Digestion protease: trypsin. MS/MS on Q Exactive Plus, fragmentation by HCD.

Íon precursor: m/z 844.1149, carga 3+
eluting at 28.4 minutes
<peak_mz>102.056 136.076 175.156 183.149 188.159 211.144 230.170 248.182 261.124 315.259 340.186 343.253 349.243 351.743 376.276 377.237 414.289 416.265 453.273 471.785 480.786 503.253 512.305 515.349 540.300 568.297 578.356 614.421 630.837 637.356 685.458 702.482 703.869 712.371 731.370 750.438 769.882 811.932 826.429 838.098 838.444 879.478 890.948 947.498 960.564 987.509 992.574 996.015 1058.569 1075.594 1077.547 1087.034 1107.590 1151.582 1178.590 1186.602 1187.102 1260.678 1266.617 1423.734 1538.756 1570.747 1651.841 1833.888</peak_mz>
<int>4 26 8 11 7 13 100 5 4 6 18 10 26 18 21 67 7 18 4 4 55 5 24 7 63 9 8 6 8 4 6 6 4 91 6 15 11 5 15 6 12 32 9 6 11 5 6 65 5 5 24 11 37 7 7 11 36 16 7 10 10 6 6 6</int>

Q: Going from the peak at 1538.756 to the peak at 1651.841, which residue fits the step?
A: The gap equals 113.085 and corresponds to leucine or isoleucine (L/I), which has a residue mass of 113.084.

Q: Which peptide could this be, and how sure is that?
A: [+229.1629]-FYPLEIDYGQDEEAVRK[+229.1629] (near certain)

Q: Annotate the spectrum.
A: [(102.056, "immonium E"), (136.076, "immonium Y"), (183.149, "PL-CO internal"), (211.144, "PL internal"), (230.170, "whole tag"), (261.124, "YP internal"), (340.186, "PLE internal"), (349.243, "a1"), (351.743, "y4(2+)"), (376.276, "y1"), (377.237, "b1"), (416.265, "y5(2+)"), (453.273, "PLEI internal"), (471.785, "y6-H2O(2+)"), (480.786, "y6(2+)"), (512.305, "a2"), (515.349, "y2-NH3"), (540.300, "b2"), (568.297, "PLEID internal"), (614.421, "y3-NH3"), (630.837, "y9(2+)"), (637.356, "b3"), (685.458, "y4-NH3"), (702.482, "y4"), (712.371, "y10(2+)"), (750.438, "b4"), (769.882, "y11(2+)"), (826.429, "y12(2+)"), (838.098, "precursor-H2O(3+)"), (838.444, "precursor-NH3(3+)"), (879.478, "b5"), (890.948, "y13(2+)"), (947.498, "y14(2+)"), (960.564, "y6"), (987.509, "y15-NH3(2+)"), (992.574, "b6"), (996.015, "y15(2+)"), (1058.569, "y7-NH3"), (1075.594, "y7"), (1077.547, "y16(2+)"), (1107.590, "b7"), (1260.678, "y9"), (1423.734, "y10"), (1538.756, "y11"), (1570.747, "b11"), (1651.841, "y12")]

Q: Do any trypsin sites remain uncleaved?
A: The sequence shows 1: after R16.

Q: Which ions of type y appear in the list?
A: y1, y4, y5, y6, y7, y9, y10, y11, y12, y13, y14, y15 and y16.